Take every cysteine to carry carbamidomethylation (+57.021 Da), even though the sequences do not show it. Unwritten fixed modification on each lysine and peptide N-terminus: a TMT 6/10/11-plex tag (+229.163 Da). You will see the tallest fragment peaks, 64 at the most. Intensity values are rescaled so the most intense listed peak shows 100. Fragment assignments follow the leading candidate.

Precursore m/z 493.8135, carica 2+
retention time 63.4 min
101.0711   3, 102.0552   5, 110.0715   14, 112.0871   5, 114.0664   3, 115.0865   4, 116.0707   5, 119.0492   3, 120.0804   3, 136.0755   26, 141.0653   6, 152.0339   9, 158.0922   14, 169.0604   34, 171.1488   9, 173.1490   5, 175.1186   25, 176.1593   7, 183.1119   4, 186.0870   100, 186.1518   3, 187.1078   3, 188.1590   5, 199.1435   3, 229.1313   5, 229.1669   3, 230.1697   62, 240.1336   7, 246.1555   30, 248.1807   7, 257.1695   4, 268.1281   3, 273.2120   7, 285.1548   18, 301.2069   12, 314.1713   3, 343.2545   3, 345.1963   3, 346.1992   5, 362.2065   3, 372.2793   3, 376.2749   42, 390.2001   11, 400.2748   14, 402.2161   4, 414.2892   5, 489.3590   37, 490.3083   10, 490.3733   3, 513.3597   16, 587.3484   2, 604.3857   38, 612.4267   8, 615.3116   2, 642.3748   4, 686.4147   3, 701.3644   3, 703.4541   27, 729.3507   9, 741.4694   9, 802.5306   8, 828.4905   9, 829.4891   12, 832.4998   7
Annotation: y1 +R (175.1186) | y2 +A (246.1555) | y5 +IVE (587.3484) | y6 +V (686.4147) | b1 +A (301.2069) | b2 +V (400.2748) | b3 +I (513.3597) | b4 +V (612.4267) | b5 +E (741.4694) | y1-NH3 (158.0922) | y2-NH3 (229.1313) | a1 (273.2120) | a2 (372.2793) | immonium E (102.0552) | immonium R-NH3 (112.0871) | intact tag (230.1697)
Candidates: {"AVIVEAR": "secure"}
Modifications: only the fixed ones; Chemical formula: C41[13C]4H80N11[15N]O12; Precursor error: +0.1 ppm; Matched intensity: 29%; Backbone bonds with an ion: 6 of 6; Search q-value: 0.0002; Protein match: Fc gamma binding protein (FCGBP, A0A3Q2I7S8); Protein positions: 625-631; Order taken from the database: none

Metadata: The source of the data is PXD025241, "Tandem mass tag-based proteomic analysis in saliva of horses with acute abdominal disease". Sampled organism(s): Equus caballus. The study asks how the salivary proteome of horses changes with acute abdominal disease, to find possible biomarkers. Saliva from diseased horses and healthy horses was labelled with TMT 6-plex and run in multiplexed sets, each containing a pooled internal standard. Sample conditions: material: saliva; mixed conditions: acute abdominal disease and healthy horses with pooled internal standard. Digested with trypsin. The mass spectrometer was Q Exactive Plus.